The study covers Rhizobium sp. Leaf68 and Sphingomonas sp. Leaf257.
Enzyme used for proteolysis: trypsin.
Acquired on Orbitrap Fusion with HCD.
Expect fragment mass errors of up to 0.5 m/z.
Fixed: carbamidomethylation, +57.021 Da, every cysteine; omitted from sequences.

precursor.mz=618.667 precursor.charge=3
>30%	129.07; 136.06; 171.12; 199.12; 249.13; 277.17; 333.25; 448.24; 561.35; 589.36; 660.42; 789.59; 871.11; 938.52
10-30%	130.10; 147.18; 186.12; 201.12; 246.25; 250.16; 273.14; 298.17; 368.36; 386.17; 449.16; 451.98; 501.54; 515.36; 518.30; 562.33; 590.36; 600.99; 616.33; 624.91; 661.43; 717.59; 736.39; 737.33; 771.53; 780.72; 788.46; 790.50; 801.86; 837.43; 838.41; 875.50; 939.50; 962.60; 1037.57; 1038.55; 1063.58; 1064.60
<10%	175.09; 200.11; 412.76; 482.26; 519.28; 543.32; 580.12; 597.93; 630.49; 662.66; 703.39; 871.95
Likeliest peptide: IYSGKLETSSQVLN[Deamidated]SVK (very high)
Elemental formula: C81H136N20O29
Backbone bonds with an ion: 13 of 16
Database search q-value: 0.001
Source protein: Elongation factor G (fusA, A0A147J999)
Location: 330-346
Residues the ladder does not order: S3-G4, K5-E7
Fragment matches:
- 129.07: y1-H2O
- 136.06: Imm-Y
- 147.18: y1
- 246.25: y2
- 249.13: a2
- 277.17: b2
- 333.25: y3
- 448.24: y4
- 449.16: y4 isotope
- 543.32: y5-H2O
- 561.35: y5
- 562.33: y5 isotope
- 597.93: b11²⁺
- 660.42: y6
- 661.43: y6 isotope
- 717.59: y13²⁺
- 788.46: y7
- 789.59: y15²⁺
- 871.11: y16²⁺
- 875.50: y8
- 962.60: y9
- 1063.58: y10